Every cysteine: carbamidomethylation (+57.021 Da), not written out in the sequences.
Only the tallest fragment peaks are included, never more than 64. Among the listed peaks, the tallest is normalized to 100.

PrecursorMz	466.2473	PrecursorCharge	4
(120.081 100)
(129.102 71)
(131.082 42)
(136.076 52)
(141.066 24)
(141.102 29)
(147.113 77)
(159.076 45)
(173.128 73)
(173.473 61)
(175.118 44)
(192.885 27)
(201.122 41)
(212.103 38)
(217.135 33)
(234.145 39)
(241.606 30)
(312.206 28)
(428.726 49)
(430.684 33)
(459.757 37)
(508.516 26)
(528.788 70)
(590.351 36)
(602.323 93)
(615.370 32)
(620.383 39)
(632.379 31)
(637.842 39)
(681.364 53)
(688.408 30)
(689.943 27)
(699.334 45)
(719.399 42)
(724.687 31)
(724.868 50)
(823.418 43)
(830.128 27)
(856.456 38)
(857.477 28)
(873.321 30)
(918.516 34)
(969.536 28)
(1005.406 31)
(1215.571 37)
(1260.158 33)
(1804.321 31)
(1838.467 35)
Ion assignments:
120.081,imm. F
129.102,y1-H2O
131.082,a2
141.066,b2-H2O
147.113,y1
159.076,b2
173.128,internal LS-CO
201.122,internal LS
212.103,b3-H2O
234.145,y2
428.726,y7^2
528.788,y9^2
590.351,y5
602.323,y10^2
637.842,y11^2
681.364,y12^2
719.399,y6
724.868,y13^2
856.456,y7
969.536,y8
Candidate peptides:
- GTAALSSAFSLHEKDLSK (confidence 0.99)
Modifications: none | Monoisotopic mass: 1860.9581 Da | Share of listed intensity explained: 52% | Bonds covered: 12 of 17 | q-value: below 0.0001 | Organism: Mus musculus | Neutral mass: 1860.960 Da | Residues whose order the peaks leave open: G1-T2, A3-L5, K14-L16

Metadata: Source organism: Mus musculus. The sample: strain: CD-1 IGS. Proteolysis was carried out with trypsin. Instrument of acquisition: Orbitrap Fusion.